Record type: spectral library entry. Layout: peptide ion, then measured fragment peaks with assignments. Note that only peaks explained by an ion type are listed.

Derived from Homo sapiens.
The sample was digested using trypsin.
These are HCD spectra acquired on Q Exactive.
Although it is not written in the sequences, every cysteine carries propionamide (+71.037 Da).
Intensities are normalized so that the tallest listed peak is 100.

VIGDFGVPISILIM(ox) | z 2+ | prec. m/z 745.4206
120.0809[100] = imm. F
166.0530[74] = y1
185.1647[36] = a2
213.1599[13] = b2
215.1381[21] = y2-CH4SO
279.1372[45] = y2
280.1661[17] = int(PIS-H2O)
298.1758[15] = int(PIS)
304.1660[12] = int(FGV)
314.2072[11] = int(ISI)
374.2079[9] = y3-H2O
377.1436[4] = int(GDFG)
392.2212[10] = y3
411.2595[14] = int(PISI)
524.3466[20] = int(PISIL)
589.2978[6] = b6
660.3753[4] = a7
688.3634[19] = b7
802.4714[4] = y7
Posterior probability: 0.99